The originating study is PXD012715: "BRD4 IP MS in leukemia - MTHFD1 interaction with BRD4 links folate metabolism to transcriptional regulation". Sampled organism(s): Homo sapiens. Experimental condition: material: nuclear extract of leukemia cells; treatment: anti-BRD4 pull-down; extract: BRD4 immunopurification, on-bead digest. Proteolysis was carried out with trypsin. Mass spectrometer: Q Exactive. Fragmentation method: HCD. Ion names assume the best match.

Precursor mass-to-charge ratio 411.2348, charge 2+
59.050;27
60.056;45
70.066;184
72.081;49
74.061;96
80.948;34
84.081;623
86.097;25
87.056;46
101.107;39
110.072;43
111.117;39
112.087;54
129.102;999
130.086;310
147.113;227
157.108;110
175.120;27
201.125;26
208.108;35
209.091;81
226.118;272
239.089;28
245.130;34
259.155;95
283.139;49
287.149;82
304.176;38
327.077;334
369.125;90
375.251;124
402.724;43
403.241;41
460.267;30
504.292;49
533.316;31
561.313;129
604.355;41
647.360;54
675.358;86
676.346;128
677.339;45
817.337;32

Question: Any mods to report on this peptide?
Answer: No modifications to list.

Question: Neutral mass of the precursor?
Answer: Neutral mass = 2 × (m/z − 1.00728) = 820.455 Da.

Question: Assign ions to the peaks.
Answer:
mz,ion
147.11,y1
304.18,b2
403.24,b3
504.29,b4
561.31,b5
675.36,b6
129.10,y1-18
130.09,y1-17
287.15,b2-17
375.25,a3
533.32,a5
647.36,a6
402.72,p-17^2
72.08,imm. V
74.06,imm. T
84.08,imm. K-17
87.06,imm. N
101.11,imm. K
112.09,imm. R-17

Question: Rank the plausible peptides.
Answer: RFVTGNK (high)